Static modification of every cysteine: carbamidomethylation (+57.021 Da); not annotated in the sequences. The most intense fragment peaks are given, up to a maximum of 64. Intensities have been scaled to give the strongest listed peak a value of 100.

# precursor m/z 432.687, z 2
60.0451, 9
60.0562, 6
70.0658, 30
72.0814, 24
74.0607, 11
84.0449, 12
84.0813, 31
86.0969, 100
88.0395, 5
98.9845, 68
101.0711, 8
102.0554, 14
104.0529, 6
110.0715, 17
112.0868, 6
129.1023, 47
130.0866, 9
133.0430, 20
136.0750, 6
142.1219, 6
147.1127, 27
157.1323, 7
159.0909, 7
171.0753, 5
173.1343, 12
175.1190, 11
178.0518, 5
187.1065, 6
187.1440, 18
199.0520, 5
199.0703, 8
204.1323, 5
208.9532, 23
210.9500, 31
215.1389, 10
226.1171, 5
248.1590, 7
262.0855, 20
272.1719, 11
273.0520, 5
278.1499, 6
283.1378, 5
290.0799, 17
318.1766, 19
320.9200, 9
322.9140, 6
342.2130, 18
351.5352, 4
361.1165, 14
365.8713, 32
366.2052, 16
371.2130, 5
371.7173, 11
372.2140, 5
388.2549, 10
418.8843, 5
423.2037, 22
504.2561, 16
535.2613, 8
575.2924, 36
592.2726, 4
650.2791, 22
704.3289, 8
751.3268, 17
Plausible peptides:
- CEAWGNK [near certain, 99%]
PTMs: only the fixed ones
Molecular formula: C36H53N11O12S
Calculated mass: 863.3596 Da
Intensity explained: 30%
Bonds covered: 5 of 6
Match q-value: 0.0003
Measured neutral mass: 863.359 Da
Residues whose order the peaks leave open: G5-N6
Labelled peaks:
60.0451, 9 n/a
60.0562, 6 n/a
70.0658, 30 n/a
72.0814, 24 n/a
74.0607, 11 n/a
84.0449, 12 immonium E-H2O
84.0813, 31 immonium K-NH3
86.0969, 100 n/a
88.0395, 5 n/a
98.9845, 68 n/a
101.0711, 8 n/a
102.0554, 14 immonium E
104.0529, 6 n/a
110.0715, 17 n/a
112.0868, 6 n/a
129.1023, 47 y1-H2O
130.0866, 9 y1-NH3
133.0430, 20 a1
136.0750, 6 n/a
142.1219, 6 n/a
147.1127, 27 y1
157.1323, 7 n/a
159.0909, 7 immonium W
171.0753, 5 n/a
173.1343, 12 n/a
175.1190, 11 n/a
178.0518, 5 n/a
187.1065, 6 n/a
187.1440, 18 n/a
199.0520, 5 n/a
199.0703, 8 n/a
204.1323, 5 n/a
208.9532, 23 n/a
210.9500, 31 n/a
215.1389, 10 n/a
226.1171, 5 n/a
248.1590, 7 n/a
262.0855, 20 a2
272.1719, 11 n/a
273.0520, 5 n/a
278.1499, 6 n/a
283.1378, 5 n/a
290.0799, 17 b2
318.1766, 19 y3
320.9200, 9 n/a
322.9140, 6 n/a
342.2130, 18 n/a
351.5352, 4 n/a
361.1165, 14 b3
365.8713, 32 n/a
366.2052, 16 n/a
371.2130, 5 n/a
371.7173, 11 n/a
372.2140, 5 n/a
388.2549, 10 n/a
418.8843, 5 n/a
423.2037, 22 n/a
504.2561, 16 y4
535.2613, 8 n/a
575.2924, 36 y5
592.2726, 4 n/a
650.2791, 22 n/a
704.3289, 8 y6
751.3268, 17 n/a

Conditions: Species sampled: Homo sapiens. Experimental condition: strain: HEK293T; material: cells; genotype: FLAG-KAP1 overexpression. Digestion: trypsin. The instrument was Q Exactive, and the fragmentation method was HCD.